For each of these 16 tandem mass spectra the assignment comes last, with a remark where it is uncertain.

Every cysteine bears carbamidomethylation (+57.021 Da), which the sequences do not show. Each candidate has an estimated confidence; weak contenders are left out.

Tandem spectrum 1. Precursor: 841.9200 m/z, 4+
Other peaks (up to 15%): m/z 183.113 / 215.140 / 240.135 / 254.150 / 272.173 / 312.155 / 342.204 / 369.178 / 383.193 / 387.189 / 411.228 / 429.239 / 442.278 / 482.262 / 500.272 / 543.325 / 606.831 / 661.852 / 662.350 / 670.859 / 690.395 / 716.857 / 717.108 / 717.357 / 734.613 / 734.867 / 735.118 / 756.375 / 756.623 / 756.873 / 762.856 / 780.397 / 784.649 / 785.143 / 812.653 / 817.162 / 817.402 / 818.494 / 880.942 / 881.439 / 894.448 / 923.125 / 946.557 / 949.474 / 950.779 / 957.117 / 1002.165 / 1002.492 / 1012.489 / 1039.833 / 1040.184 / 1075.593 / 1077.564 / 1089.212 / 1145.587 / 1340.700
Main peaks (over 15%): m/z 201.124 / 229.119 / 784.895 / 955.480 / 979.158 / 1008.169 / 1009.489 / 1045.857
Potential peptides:
* VEISAPSNFEHRVHTGFDQHEQKFTGLPR via the M+1 peak: probable, 85%
* other: outside chance, 15%
Monoisotopic mass: 3362.6545 Da
Protein's organism: Homo sapiens
Residues whose order the peaks leave open: V1-E2, S7-E10, H11-V13, T15-G16, F17-D18, G26-L27, P28-R29
Peak identities: a2 201.124, b2 229.119, y2 272.173, b3 342.204, b4-H2O 411.228, b4 429.239, y4 442.278, b5-H2O 482.262, b5 500.272, y5 543.325, y10++ 606.831, y11-H2O++ 661.852, y11-NH3++ 662.350, y11++ 670.859, y6 690.395, y26++++ 756.375, y26++++ iso1 756.623, y26++++ iso2 756.873, b8-H2O 780.397, y27++++ 784.649, y27++++ iso1 784.895, y27++++ iso2 785.143, y7 818.494, y15++ 880.942, b16++ 881.439, y23+++ 923.125, y8 946.557, y16++ 949.474, y24+++ 955.480, y25+++ 979.158, y26+++ 1008.169, b18++ 1012.489, y27+++ 1045.857, y9 1075.593, y19++ 1145.587, y11 1340.700

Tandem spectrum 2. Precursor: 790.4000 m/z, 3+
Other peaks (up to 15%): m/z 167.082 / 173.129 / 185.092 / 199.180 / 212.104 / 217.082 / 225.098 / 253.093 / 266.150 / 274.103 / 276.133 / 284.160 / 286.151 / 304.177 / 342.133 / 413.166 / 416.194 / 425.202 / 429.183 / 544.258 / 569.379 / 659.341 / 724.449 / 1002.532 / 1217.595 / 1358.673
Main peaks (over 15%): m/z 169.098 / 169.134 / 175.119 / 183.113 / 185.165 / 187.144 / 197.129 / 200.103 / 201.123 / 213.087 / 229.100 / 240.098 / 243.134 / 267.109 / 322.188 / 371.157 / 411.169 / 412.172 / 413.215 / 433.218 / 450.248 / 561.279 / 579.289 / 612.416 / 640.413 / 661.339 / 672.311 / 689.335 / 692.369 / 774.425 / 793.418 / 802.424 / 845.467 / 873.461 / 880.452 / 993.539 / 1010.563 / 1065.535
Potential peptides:
* RFEQQLAQTDGTLSTLEFQR via the M+1 peak: probable, 90%
Monoisotopic mass: 2367.1819 Da
Protein's organism: Homo sapiens
Residues whose order the peaks leave open: R1-F2, Q8-D10, G11-T12, F18-Q19
Peak identities: y1 175.119, int. TDG 274.103, y2-NH3 286.151, b2 304.177, b3-NH3 416.194, b3 433.218, y3 450.248, b4-NH3 544.258, b4 561.279, y4 579.289, a5 661.339, b5-NH3 672.311, b5 689.335, y5 692.369, a6 774.425, y6 793.418, b6 802.424, a7 845.467, b7 873.461, y7 880.452, y8 993.539, b10 1217.595

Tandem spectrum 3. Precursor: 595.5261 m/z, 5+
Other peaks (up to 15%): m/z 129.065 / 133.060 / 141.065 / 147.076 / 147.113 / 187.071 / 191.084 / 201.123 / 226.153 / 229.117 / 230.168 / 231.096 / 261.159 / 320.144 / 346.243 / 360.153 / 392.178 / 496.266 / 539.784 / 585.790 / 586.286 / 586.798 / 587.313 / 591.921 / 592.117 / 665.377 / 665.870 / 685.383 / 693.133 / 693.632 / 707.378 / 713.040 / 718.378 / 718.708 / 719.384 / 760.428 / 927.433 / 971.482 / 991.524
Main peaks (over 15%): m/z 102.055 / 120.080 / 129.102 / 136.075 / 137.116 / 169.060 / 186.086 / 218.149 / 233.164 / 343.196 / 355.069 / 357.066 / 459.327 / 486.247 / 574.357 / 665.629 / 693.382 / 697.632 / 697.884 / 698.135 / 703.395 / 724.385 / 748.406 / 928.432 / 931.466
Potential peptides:
* GQESFKKQEKTPKTPKGPSSVEDIKAK via the M+1 peak: probable, 90%
Monoisotopic mass: 2971.5978 Da
Protein's organism: Homo sapiens
Residues whose order the peaks leave open: G1-Q2, E3-S20
Peak identities: Imm-E 102.055, Imm-F 120.080, y1-H2O 129.102, y1 147.113, b2-NH3 169.060, b2 186.086, y2-NH3 201.123, y2 218.149, y4++ 230.168, y6-H2O++ 343.196, y3 346.243, y4 459.327, y5 574.357, precursor-NH3^5 591.921, precursor-NH3^5 iso1 592.117, y6-H2O 685.383, y6 703.395, b20+++ 724.385

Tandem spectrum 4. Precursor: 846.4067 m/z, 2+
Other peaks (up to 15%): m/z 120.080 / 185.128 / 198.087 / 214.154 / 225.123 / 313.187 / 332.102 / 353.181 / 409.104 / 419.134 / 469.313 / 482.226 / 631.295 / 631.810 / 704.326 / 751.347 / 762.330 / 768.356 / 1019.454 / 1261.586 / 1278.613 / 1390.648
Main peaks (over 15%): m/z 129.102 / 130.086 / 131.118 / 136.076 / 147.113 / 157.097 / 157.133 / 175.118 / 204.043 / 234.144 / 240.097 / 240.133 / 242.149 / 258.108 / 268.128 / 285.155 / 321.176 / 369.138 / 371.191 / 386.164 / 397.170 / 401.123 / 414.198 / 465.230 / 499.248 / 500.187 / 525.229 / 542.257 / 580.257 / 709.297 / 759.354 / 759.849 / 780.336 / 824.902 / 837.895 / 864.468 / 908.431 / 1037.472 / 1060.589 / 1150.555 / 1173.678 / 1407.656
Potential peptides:
* [Carbamyl]-LQEQLEKAEDGSSSK: secure, 99%
Monoisotopic mass: 1690.8010 Da
Mass error: -1.3 ppm
Protein's organism: Homo sapiens
Residues whose order the peaks leave open: G11-S12
Peak identities: a1 129.102, y1-NH3 130.086, y1 147.113, b1 157.097, int. QL-CO 214.154, y2 234.144, int. QE-H2O 240.097, int. QL 242.149, int. QE 258.108, b2-NH3 268.128, b2 285.155, y3 321.176, int. EQL-H2O 353.181, int. EQL 371.191, int. QEQ 386.164, b3-NH3 397.170, b3 414.198, y5 465.230, int. QEQL 499.248, b4-NH3 525.229, b4 542.257, y6 580.257, y12-NH3++ 631.295, y13++ 704.326, y7 709.297, y14-H2O++ 759.354, y14-NH3++ 759.849, y8-H2O 762.330, y14++ 768.356, y8 780.336, precursor-NH3++ 837.895, y9 908.431, y10-H2O 1019.454, y10 1037.472, y11 1150.555, y12-NH3 1261.586, y12 1278.613, y13 1407.656

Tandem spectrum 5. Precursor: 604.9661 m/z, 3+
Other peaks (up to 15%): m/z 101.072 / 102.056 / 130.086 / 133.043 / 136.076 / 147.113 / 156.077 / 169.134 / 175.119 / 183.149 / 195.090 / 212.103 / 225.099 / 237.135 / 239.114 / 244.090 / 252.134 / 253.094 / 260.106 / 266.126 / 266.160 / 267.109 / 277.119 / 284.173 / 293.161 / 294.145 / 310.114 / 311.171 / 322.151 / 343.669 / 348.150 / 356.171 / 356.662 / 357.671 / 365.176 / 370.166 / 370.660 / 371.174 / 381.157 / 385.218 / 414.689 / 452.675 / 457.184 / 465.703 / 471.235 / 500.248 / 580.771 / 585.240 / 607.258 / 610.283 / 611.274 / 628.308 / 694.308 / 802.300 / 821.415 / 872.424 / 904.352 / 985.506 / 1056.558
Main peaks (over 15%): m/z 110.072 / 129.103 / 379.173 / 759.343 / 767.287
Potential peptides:
* NPVHN[Deamidated]GHALLMQDTHK: secure, 99%
Monoisotopic mass: 1811.8737 Da
Mass error: +1.5 ppm
Protein's organism: Homo sapiens
Residues whose order the peaks leave open: N1-P2, H4-H7
Peak identities: Imm-Q 101.072, Imm-H 110.072, y1-H2O 129.103, y1-NH3 130.086, y1 147.113, int. GH 195.090, b2 212.103, int. HN[Deamidated]-CO 225.099, int. VH 237.135, int. TH 239.114, int. QD 244.090, int. HN[Deamidated] 253.094, int. MQ 260.106, int. GHA 266.126, y2-H2O 266.160, y2 284.173, b3-H2O 293.161, b3-NH3 294.145, int. HN[Deamidated]G 310.114, b3 311.171, b7-H2O++ 370.166, b7-NH3++ 370.660, y6-H2O++ 371.174, b7++ 379.173, y3 385.218, b8++ 414.689, b9++ 471.235, y4 500.248, y5-H2O 610.283, y5-NH3 611.274, y5 628.308, y6 759.343, y7 872.424, y8 985.506, y9 1056.558

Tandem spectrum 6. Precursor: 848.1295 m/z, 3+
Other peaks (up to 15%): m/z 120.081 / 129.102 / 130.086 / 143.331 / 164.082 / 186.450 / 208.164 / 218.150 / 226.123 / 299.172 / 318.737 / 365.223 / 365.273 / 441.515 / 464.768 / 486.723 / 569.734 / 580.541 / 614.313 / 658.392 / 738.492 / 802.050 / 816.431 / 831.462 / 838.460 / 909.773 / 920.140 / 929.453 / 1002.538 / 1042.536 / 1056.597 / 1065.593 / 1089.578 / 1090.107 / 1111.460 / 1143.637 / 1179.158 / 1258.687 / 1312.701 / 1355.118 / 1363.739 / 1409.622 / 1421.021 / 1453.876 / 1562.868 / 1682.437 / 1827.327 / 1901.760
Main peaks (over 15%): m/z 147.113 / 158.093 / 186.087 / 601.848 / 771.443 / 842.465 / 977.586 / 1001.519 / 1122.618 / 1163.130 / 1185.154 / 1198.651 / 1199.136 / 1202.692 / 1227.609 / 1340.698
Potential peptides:
* NALNGIRFDPEIPQTLRLEFAK: probable, 90%
Monoisotopic mass: 2541.3704 Da
Mass error: -1.4 ppm
Protein's organism: Homo sapiens
Residues whose order the peaks leave open: N1-A2, G5-D9, P10-E11, P13-Q14, T15-E19
Peak identities: Imm-F 120.081, y1-H2O 129.102, y1-NH3 130.086, y1 147.113, a2 158.093, b2 186.087, y2 218.150, b3 299.172, y3 365.223, y10++ 601.848, b11++ 614.313, y11++ 658.392, y13++ 771.443, precursor-NH3+++ 842.465, y8 977.586, b9 1001.519, y18-H2O++ 1056.597, y18++ 1065.593, b19++ 1089.578, y19++ 1122.618, b20++ 1163.130, y20++ 1179.158, b21++ 1198.651, y10 1202.692, b11 1227.609, a12 1312.701, b12 1340.698

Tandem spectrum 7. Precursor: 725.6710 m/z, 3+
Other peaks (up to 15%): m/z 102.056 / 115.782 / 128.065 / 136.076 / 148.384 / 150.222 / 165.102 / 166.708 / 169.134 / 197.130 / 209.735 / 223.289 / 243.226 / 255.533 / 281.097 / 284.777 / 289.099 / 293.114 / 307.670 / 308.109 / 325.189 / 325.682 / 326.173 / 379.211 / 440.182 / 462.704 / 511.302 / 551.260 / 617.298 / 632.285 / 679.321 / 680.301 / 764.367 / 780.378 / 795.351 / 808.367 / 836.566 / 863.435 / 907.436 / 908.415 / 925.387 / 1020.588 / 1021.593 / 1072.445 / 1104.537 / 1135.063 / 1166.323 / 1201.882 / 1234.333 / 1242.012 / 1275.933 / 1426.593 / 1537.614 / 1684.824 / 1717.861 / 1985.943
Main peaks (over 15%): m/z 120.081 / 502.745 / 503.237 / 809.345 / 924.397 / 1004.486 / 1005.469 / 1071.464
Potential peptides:
* FCPAGVYEFVPVEQ[Deamidated]GDGFR: secure, 99%
Monoisotopic mass: 2173.9779 Da
Mass error: +6.1 ppm
Protein's organism: Homo sapiens
Residues whose order the peaks leave open: F1-C2, P3-V6, G15-D16, G17-R19
Peak identities: Imm-E 102.056, Imm-F 120.081, Imm-Y 136.076, int. VP-CO 169.134, int. VP 197.130, int. YE 293.114, b2 308.109, int. PAGV 325.189, int. PVE 326.173, y3 379.211, int. YEF 440.182, y9++ 503.237, y5 551.260, y11-H2O++ 617.298, b6 632.285, y6 680.301, b7 795.351, y7 809.345, y8 908.415, b8 924.397, y9 1005.469, b9 1071.464, y10 1104.537

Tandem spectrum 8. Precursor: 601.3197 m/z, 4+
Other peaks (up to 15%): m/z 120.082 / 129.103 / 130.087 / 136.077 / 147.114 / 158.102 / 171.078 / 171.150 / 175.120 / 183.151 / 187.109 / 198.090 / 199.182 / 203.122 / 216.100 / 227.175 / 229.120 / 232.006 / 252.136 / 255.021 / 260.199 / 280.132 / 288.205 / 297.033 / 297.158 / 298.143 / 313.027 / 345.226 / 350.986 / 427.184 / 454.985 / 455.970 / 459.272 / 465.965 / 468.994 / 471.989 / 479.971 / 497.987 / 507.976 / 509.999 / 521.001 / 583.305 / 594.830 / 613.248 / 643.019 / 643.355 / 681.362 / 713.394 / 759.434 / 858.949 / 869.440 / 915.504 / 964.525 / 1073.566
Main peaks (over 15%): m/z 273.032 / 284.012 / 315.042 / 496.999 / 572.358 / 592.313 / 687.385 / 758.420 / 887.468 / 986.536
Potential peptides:
* LKYEN[Deamidated]ELALRQGVEADINGLR: uncertain, 40%
* LKYENELALRQGVEADINGLR via the M+1 peak: outside chance, 30%
* LKYENELALRQ[Deamidated]GVEADINGLR: outside chance, 20%
Protein's organism: Homo sapiens
Peak identities (best match): Imm-Y 136.077, y1 175.120, y2 288.205, y3 345.226, y4 459.272, y5 572.358, y6 687.385, y7 758.420, y8 887.468, y9 986.536

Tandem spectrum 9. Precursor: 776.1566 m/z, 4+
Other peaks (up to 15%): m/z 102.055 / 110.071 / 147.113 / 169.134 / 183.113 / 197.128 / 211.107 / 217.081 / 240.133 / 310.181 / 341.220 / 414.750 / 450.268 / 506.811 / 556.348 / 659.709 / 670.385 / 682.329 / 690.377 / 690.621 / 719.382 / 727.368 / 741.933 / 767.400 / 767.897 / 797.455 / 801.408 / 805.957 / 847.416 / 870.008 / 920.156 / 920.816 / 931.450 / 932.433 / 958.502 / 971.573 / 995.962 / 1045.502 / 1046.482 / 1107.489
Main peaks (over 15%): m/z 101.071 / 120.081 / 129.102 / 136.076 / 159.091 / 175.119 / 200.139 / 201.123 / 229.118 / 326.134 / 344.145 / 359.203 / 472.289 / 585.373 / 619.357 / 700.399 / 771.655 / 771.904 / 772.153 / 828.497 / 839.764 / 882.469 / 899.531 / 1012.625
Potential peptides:
* EVDLKDYEDQQKQLEQ[Deamidated]VIAKDLLPSR: probable, 90%
* EVDLKDYEDQQKQ[Deamidated]LEQVIAKDLLPSR: outside chance, 10%
Monoisotopic mass: 3100.5928 Da
Mass error: +1.4 ppm
Protein's organism: Homo sapiens
Residues whose order the peaks leave open: E1-V2, K5-D9, L14-E15, P24-S25
Peak identities (best match): Imm-Q 101.071, a1 102.055, Imm-Y 136.076, y1 175.119, int. AK 200.139, a2 201.123, b2-H2O 211.107, b2 229.118, b3-H2O 326.134, b3 344.145, y3 359.203, y7++ 414.750, y8++ 450.268, y4 472.289, y9++ 506.811, y10++ 556.348, y5 585.373, b6-H2O 682.329, y6 700.399, y13++ 741.933, precursor-H2O++++ 771.655, precursor-NH3++++ 771.904, precursor-NH3++++ iso1 772.153, y14-NH3++ 797.455, b20+++ 801.408, y14++ 805.957, y7 828.497, b21+++ 839.764, y15++ 870.008, y22+++ 882.469, y8 899.531, y23+++ 920.156, b15++ 931.450, y24+++ 958.502, b16++ 995.962, y9 1012.625, b17++ 1045.502, b9 1107.489

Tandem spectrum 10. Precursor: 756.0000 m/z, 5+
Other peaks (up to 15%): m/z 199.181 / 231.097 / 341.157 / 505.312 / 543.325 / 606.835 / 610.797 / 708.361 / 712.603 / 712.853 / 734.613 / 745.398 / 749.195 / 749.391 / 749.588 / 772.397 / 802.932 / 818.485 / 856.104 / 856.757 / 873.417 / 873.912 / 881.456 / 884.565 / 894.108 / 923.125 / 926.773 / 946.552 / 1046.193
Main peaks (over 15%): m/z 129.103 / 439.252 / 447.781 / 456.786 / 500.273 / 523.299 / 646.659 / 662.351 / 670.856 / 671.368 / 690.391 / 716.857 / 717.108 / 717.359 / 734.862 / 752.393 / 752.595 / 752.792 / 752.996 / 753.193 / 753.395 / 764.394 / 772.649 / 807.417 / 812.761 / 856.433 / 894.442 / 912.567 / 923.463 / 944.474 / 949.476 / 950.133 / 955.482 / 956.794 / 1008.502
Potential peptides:
* KKRVEISAPSNFEHRVHTGFDQHEQKFTGLPR: probable, 90%
Monoisotopic mass: 3774.9455 Da
Mass error: +4.8 ppm
Protein's organism: Homo sapiens
Residues whose order the peaks leave open: R3-A8, F12-V16, H17-D21, H23-E24, T28-R32
Peak identities: b2++ 129.103, b8-H2O++ 447.781, b8++ 456.786, b9++ 505.312, y5 543.325, y10++ 606.835, y11-NH3++ 662.351, y11++ 670.856, y6 690.391, precursor-H2O^5 752.393, precursor-NH3^5 752.595, precursor-NH3^5 iso1 752.792, precursor-NH3^5 iso2 752.996, precursor-NH3^5 iso3 753.193, b21+++ 812.761, y7 818.485, y21+++ 856.104, y21+++ iso1 856.433, y22+++ 894.108, b8 912.567, y23+++ 923.125, y23+++ iso1 923.463, y8 946.552, y16++ 949.476, y24+++ 955.482

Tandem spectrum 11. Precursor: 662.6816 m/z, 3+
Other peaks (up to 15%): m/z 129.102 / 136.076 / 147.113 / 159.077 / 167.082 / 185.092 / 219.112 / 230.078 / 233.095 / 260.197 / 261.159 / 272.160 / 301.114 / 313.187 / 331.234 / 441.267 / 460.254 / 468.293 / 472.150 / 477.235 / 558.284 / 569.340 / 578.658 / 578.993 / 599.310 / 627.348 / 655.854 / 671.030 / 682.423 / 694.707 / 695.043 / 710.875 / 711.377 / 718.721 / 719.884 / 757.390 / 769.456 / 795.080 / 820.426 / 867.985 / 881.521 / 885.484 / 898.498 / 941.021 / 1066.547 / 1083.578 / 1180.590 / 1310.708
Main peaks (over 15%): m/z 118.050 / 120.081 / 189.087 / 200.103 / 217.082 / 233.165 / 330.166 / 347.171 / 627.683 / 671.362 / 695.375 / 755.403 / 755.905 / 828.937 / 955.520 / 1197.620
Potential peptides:
* [Acetyl]-SSLFAQINQGESITHALK: secure, 99%
Monoisotopic mass: 1985.0218 Da
Mass error: +0.6 ppm
Protein's organism: Homo sapiens
Residues whose order the peaks leave open: S1-S2
Peak identities: Imm-F 120.081, y1-H2O 129.102, y1 147.113, a2 189.087, int. AQ 200.103, b2 217.082, int. FA 219.112, int. LF-CO 233.165, y2 260.197, int. LF 261.159, int. AQI 313.187, b3 330.166, y3 331.234, int. FAQ 347.171, int. LFAQ 460.254, y4 468.293, b4 477.235, y5 569.340, y11++ 599.310, y12++ 655.854, y6 682.423, y13-H2O++ 710.875, y13-NH3++ 711.377, y13++ 719.884, y14++ 755.403, y14++ iso1 755.905, y7 769.456, y15-NH3++ 820.426, y15++ 828.937, y16++ 885.484, y8 898.498, y9 955.520, y10-NH3 1066.547, y10 1083.578, y11-NH3 1180.590, y11 1197.620, y12 1310.708

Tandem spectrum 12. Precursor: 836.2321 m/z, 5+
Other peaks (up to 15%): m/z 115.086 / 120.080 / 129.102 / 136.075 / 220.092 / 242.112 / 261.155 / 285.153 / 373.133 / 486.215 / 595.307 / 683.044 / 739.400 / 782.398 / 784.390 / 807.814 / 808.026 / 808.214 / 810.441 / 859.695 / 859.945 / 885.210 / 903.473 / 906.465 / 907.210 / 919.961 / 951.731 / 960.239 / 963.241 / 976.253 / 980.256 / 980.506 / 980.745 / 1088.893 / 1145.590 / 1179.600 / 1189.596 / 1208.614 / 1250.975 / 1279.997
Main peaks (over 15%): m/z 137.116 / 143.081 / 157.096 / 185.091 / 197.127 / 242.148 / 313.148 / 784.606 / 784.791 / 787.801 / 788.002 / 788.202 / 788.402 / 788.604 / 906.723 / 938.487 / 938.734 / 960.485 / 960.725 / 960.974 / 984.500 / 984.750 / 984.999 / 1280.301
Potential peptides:
* AAVPSGASTGIYEALELRDN[Deamidated]DKTRYMGKGVSKAVEHINK: outside chance, 30%
* AAVPSGASTGIYEALELRDNDKTRYMGKGVSKAVEHINK via the M+1 peak: outside chance, 30%
* other: uncertain, 40%
Peak identities (best match): a2 115.086, y1-H2O 129.102, Imm-Y 136.075, b2 143.081, b3 242.148, y2 261.155, y6 739.400, y36^5 788.002, y36^5 iso1 788.202, y36^5 iso2 788.402, y36^5 iso3 788.604, y37^5 807.814, y7 810.441, y31+++ 1179.600, y32+++ 1208.614, y35+++ 1280.301

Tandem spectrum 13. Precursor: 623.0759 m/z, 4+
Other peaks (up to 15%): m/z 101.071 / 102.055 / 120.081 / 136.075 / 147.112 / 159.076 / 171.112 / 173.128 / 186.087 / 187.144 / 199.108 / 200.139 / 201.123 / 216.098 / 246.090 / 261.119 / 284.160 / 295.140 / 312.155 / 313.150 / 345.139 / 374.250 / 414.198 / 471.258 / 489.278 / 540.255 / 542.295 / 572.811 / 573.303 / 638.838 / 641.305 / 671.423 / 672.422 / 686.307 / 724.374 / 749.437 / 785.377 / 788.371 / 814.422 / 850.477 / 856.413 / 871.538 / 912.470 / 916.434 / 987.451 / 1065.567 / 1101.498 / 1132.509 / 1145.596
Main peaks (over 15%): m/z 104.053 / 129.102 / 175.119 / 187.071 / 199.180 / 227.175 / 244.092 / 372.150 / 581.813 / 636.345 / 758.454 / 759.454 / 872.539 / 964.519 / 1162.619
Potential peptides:
* LIGDAAKN[Deamidated]QVAMNPTNTIFDAKR: favoured, 65%
* LIGDAAKNQ[Deamidated]VAMNPTNTIFDAKR: outside chance, 35%
Protein's organism: Homo sapiens
Peak identities (best match): Imm-Q 101.071, Imm-M 104.053, Imm-F 120.081, int. DA-CO 159.076, int. IG 171.112, y1 175.119, int. DA 187.071, int. PT 199.108, a2 199.180, int. AK 200.139, int. TN 216.098, b2 227.175, int. N[Deamidated]Q 244.092, int. MN 246.090, y7+++ 284.160, int. NPT-H2O 295.140, int. NPT 313.150, y3 374.250, int. N[Deamidated]QVA 414.198, int. KN[Deamidated]QV 471.258, y4 489.278, y10-H2O++ 572.811, y10-NH3++ 573.303, y10++ 581.813, y5 636.345, y11++ 638.838, y7 850.477, b9 912.470, y8 964.519, y9 1065.567, y10-NH3 1145.596, y10 1162.619

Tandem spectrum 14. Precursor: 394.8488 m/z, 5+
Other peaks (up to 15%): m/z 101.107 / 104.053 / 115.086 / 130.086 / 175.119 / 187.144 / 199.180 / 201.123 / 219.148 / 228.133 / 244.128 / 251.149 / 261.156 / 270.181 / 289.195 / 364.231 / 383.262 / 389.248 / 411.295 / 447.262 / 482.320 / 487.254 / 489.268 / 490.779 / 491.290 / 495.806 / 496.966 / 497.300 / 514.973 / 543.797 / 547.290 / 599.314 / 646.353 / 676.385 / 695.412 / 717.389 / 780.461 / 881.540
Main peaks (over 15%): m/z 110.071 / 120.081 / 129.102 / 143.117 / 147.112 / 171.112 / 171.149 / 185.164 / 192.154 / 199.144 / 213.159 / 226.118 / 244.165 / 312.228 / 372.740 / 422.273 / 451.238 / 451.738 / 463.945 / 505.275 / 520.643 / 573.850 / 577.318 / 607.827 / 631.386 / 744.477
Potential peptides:
* VVLVAVDKGVFVLNKKNK: secure, 99%
Monoisotopic mass: 1969.2088 Da
Mass error: -0.6 ppm
Protein's organism: Homo sapiens
Residues whose order the peaks leave open: D7-K8, N14-K15
Peak identities: Imm-K 101.107, Imm-F 120.081, y1-H2O 129.102, y1-NH3 130.086, int. VA-CO 143.117, y1 147.112, int. VA 171.112, a2 171.149, int. VL-CO 185.164, b2 199.144, int. VL 213.159, int. LN 228.133, y2-NH3 244.128, y2 261.156, int. VAV 270.181, b3 312.228, y6-NH3++ 364.231, y6++ 372.740, int. VLVA 383.262, y3 389.248, b4 411.295, y7++ 422.273, y12+++ 463.945, y8++ 495.806, y13+++ 496.966, y13+++ iso1 497.300, y14+++ 520.643, y10++ 573.850, y5 631.386, y12++ 695.412, y6 744.477, y14++ 780.461, b9 881.540

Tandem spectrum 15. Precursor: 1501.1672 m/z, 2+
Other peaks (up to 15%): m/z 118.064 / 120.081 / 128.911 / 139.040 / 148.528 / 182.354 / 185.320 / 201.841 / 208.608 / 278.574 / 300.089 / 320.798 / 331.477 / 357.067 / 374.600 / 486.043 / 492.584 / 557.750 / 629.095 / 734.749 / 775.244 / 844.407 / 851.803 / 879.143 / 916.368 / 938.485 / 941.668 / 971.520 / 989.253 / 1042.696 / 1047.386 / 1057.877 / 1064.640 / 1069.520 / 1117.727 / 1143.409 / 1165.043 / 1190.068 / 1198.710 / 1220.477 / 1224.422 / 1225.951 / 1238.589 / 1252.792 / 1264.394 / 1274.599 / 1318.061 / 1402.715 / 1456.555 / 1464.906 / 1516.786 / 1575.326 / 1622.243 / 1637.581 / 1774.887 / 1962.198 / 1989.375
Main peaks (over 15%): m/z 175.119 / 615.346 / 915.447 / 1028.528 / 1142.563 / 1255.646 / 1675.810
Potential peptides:
* SDFEEN[Deamidated]GSMDNVCLFLNLANDPTIER: favoured, 75%
* SDFEENGSMDN[Deamidated]VCLFLNLANDPTIER: outside chance, 10%
Protein's organism: Homo sapiens
Peak identities (best match): Imm-F 120.081, y1 175.119, y5 615.346, y7 844.407, y8 915.447, y9 1028.528, y10 1142.563, y11 1255.646, y23-NH3++ 1318.061, y12 1402.715, y14 1675.810, y15 1774.887

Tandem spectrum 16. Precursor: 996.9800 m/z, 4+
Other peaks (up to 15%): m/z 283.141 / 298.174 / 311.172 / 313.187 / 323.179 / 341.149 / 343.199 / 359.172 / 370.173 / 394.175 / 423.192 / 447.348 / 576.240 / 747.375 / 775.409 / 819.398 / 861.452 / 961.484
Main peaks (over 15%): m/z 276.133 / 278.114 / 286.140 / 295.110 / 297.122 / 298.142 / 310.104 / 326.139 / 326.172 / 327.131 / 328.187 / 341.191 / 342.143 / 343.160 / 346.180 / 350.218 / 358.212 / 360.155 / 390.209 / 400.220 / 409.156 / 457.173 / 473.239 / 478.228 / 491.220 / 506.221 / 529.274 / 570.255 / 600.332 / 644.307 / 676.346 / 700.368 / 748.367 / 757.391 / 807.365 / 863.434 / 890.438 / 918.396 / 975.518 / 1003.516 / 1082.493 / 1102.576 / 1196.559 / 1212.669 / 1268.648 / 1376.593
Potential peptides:
* AAFNSGKVDIVAINDPFIDLNYMVYMFQYDSTHGK via the M+1 peak: favoured, 70%
* AAFNSGKVDIVAIN[Deamidated]DPFIDLNYMVYMFQYDSTHGK: outside chance, 15%
* AAFNSGKVDIVAINDPFIDLN[Deamidated]YMVYMFQYDSTHGK: outside chance, 5%
Protein's organism: Homo sapiens
Peak identities (best match): int. NDP 327.131, int. VDI 328.187, y3 341.191, int. IND 343.160, int. KVD 343.199, int. PFI 358.212, int. DPF 360.155, int. GKVD 400.220, int. NYM 409.156, int. DPFI 473.239, b5 491.220, int. DLNY 506.221, y5 529.274, y6 644.307, b7 676.346, int. PFIDLN 700.368, b8-H2O 757.391, b8 775.409, y7 807.365, b9 890.438, y8-NH3 918.396, b10 1003.516, y9 1082.493, b11 1102.576, y11 1376.593

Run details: The origin of the sample is Homo sapiens. The digesting enzyme was trypsin. Tandem mass spectra were obtained by HCD.